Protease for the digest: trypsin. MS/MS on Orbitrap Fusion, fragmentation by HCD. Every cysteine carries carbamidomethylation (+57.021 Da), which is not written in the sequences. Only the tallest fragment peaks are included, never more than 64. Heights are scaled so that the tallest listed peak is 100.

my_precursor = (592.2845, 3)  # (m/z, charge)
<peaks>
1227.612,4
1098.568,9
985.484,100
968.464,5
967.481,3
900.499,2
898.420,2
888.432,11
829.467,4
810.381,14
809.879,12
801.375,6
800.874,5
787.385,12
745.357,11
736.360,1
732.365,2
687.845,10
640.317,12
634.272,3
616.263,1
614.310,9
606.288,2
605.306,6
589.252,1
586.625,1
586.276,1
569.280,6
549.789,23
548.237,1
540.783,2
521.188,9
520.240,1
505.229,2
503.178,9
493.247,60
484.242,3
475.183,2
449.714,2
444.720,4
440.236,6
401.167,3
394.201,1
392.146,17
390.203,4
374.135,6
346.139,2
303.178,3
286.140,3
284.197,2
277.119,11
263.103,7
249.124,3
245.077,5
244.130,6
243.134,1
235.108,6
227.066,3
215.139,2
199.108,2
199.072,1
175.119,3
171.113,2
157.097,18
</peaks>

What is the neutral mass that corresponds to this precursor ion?
Evaluating 3 × (m/z − 1.00728) gives 1773.832 Da.

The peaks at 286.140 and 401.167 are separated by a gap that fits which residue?
The peaks are 115.027 apart, matching aspartate (D) with residue mass 115.027.

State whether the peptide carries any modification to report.
Modifications to report: none.

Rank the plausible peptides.
1. GVEDFELPTFAEHQR, probability 99%

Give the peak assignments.
y1+ at 175.119 | y2+ at 303.178 | y3+ at 440.236 | y4+ at 569.280 | y5+ at 640.317 | y6+ at 787.385 | y7+ at 888.432 | y7++ at 444.720 | y8+ at 985.484 | y8++ at 493.247 | y9+ at 1098.568 | y9++ at 549.789 | y10+ at 1227.612 | y10++ at 614.310 | y11++ at 687.845 | y12++ at 745.357 | y13++ at 809.879 | b2+ at 157.097 | b3+ at 286.140 | b4+ at 401.167 | b5+ at 548.237 | b14++ at 800.874 | y8-H2O+ at 967.481 | y8-NH3+ at 968.464 | y8-H2O++ at 484.242 | y9-H2O++ at 540.783 | y10-H2O++ at 605.306 | a5+ at 520.240 | prec-H2O+++ at 586.276 | PT-CO internal at 171.113 | PT internal at 199.108 | EL-CO internal at 215.139 | ED-H2O internal at 227.066 | DF-CO internal at 235.108 | EL internal at 243.134 | ED internal at 245.077 | TF internal at 249.124 | DF internal at 263.103 | FE internal at 277.119 | EDF-H2O internal at 374.135 | FEL internal at 390.203 | EDF internal at 392.146 | DFEL internal at 505.229 | EDFE internal at 521.188 | b14++ 13C at 801.375 | y13++ 13C at 810.381

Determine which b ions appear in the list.
b2, b3, b4, b5 and b14.